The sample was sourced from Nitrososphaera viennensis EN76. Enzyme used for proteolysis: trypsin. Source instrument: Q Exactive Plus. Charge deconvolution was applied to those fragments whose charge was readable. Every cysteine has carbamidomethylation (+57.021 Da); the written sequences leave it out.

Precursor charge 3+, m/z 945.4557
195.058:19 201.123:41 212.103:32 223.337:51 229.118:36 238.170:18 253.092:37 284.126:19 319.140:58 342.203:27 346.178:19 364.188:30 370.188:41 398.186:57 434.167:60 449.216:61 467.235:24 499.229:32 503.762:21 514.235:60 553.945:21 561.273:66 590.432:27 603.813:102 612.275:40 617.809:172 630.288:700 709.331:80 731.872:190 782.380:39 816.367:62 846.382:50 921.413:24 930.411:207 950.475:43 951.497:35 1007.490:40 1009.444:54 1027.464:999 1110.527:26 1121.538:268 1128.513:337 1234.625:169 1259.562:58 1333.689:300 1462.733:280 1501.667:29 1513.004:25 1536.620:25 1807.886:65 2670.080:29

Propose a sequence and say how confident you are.
  SLYFRDPAGNLVELMTPGGWPVDHY: firm

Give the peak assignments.
* 319.140 = y2
* 434.167 = y3
* 630.288 = y5
* 816.367 = y6
* 930.411 = y8
* 1027.464 = y9
* 514.235 = y9++
* 1128.513 = y10
* 1259.562 = y11
* 1501.667 = y13
* 201.123 = b2
* 364.188 = b3
* 782.380 = b6
* 950.475 = b8
* 1007.490 = b9
* 1121.538 = b10
* 561.273 = b10++
* 1234.625 = b11
* 617.809 = b11++
* 1333.689 = b12
* 1462.733 = b13
* 731.872 = b13++
* 612.275 = y5-H2O
* 1009.444 = y9-H2O
* 346.178 = b3-H2O
* 212.103 = internal-PGG
* 229.118 = internal-VE
* 253.092 = internal-DH
* 284.126 = internal-DPA
* 342.203 = internal-LVE
* 398.186 = internal-PGGW
* 449.216 = internal-PVDH